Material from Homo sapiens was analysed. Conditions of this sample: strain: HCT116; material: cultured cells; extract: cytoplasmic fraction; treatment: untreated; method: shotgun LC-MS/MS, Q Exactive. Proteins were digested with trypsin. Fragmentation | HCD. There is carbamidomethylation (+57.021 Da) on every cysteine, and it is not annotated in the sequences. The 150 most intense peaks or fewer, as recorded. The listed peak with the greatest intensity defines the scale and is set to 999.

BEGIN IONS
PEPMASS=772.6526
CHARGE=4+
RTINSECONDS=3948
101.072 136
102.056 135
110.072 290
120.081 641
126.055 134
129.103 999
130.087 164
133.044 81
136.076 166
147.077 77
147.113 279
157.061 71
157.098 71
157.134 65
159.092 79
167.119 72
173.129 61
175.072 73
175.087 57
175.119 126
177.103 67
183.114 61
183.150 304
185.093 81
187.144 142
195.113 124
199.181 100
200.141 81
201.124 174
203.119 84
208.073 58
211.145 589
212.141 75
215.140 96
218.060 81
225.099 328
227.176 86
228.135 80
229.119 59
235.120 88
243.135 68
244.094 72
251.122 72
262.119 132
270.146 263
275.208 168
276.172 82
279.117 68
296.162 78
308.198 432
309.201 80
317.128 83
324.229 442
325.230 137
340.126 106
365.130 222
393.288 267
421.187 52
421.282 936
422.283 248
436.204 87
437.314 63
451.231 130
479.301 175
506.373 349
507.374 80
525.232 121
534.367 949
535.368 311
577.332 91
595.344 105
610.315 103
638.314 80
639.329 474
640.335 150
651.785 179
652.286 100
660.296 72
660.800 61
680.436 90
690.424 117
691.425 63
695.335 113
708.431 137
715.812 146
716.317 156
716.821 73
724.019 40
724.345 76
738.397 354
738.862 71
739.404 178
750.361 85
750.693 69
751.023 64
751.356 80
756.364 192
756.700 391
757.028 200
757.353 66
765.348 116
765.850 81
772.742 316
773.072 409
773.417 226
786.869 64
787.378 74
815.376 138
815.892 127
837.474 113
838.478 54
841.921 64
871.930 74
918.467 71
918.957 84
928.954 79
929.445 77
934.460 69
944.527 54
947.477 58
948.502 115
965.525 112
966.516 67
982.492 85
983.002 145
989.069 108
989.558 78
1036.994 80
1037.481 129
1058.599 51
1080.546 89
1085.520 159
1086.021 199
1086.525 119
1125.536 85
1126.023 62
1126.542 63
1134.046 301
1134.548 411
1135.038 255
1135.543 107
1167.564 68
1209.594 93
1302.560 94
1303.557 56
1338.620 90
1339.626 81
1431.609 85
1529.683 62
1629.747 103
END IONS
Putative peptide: SSLPPLLIPPSENLGPHEEDQVVCGFKK
Confidence: 0.99
Mods: only the fixed ones
Formula: C138H219N35O43S
Monoisotopic mass: 3086.5747 Da
Precursor error: +2.1 ppm
Matched intensity: 56%
Backbone bonds with an ion: 20 of 27
Protein match: ERBB receptor feedback inhibitor 1 (ERRFI1, Q9UJM3)
Protein positions: 90-117
Measured neutral mass: 3086.581 Da
Fragment ions:
imm(Q): 101.07
imm(E): 102.06
imm(H): 110.07
imm(F): 120.08
y1-H2O: 129.10
y1-NH3: 130.09
imm(C(cam)): 133.04
a2: 147.08
y1: 147.11
b2-H2O: 157.06
b2: 175.07
b3-H2O: 270.15
y2: 275.21
internal LPP: 308.20
internal LPP 13C: 309.20
internal VCG: 317.13
internal PLL: 324.23
internal PLL 13C: 325.23
internal CGF: 365.13
internal GPHE: 421.19
internal LPPL: 421.28
internal LPPL 13C: 422.28
internal PLLI: 437.31
y4: 479.30
internal PPSEN: 525.23
internal PPLLI: 534.37
internal PPLLI 13C: 535.37
b6-H2O: 577.33
b6: 595.34
internal PPSENL: 638.31
y5: 639.33
y5 13C: 640.34
a7: 680.44
b7-H2O: 690.42
b7-H2O 13C: 691.43
b7: 708.43
y19^3: 724.02
y6: 738.40
y6 13C: 739.40
y20^3: 756.36
y20^3 13C: 756.70
y20^3 13C2: 757.03
y13^2: 786.87
y7: 837.47
y7 13C: 838.48
y15^2: 871.93
y16^2: 928.95
y8-NH3: 948.50
y8: 965.53
y18^2: 1036.99
y9: 1080.55
y19^2: 1085.52
y19^2 13C: 1086.02
y19^2 13C2: 1086.53
y20-NH3^2: 1125.54
y20^2: 1134.05
y20^2 13C: 1134.55
y10: 1209.59
y11: 1338.62
y11 13C: 1339.63
y14: 1629.75